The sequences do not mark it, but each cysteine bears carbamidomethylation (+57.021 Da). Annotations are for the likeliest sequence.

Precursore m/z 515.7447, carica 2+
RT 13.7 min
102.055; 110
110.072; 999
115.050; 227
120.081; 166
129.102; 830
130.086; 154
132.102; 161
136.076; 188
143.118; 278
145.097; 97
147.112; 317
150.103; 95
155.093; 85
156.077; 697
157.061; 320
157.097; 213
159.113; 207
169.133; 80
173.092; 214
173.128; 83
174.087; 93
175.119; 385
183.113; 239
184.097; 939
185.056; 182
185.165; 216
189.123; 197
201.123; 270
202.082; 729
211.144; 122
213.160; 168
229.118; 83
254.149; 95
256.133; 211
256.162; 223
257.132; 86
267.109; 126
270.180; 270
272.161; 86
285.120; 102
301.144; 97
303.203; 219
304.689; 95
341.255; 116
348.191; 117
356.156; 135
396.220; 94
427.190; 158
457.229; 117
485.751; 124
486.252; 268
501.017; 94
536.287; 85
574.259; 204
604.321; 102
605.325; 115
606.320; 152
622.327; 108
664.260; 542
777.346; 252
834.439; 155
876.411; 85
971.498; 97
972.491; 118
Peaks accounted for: 156.077 (y1), 285.120 (y2), 356.156 (y3), 427.190 (y4), 574.259 (y5), 229.118 (b2), 457.229 (b3), 267.109 (y2-H2O), 201.123 (a2), 102.055 (immonium E), 110.072 (immonium H), 120.081 (immonium F)
Putative peptide: LDK(succ)FAAEH
ID confidence: favoured, 75%

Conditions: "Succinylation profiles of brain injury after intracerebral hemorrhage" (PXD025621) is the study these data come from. The sample originates from Mus musculus. The sample: strain: C57BL/6; material: brain tissue; treatment: sham (saline injection); time: 3 days after surgery; extract: succinyllysine-enriched peptides. The proteins had been digested by trypsin. These are HCD spectra acquired on Q Exactive HF.